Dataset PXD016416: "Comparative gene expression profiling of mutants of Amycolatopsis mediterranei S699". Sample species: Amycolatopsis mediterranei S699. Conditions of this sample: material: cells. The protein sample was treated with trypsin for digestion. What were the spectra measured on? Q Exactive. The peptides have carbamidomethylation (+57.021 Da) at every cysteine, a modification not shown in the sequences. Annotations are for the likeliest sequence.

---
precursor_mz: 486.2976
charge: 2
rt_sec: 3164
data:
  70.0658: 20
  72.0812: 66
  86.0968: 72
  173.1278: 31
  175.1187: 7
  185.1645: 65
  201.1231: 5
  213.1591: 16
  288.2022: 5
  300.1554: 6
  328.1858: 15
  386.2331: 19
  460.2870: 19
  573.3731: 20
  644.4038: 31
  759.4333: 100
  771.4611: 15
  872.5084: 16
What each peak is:
175.1187 y1 +R
288.2022 y2 +L
460.2870 y4 +TA
573.3731 y5 +L
644.4038 y6 +A
759.4333 y7 +D
213.1591 b2 +VL
328.1858 b3 +D
185.1645 a2
300.1554 int. LDA
72.0812 immonium V
86.0968 immonium L/I
What it could be:
#1 VLDALTALR (near certain, 99%)
Mods: none
Precursor error: -0.5 ppm
Explained intensity: 80%
Protein: Prephenate dehydratase (RAM_00920, A0A9R0U5M2)
Protein positions: 247-255
Neutral mass: 970.581 Da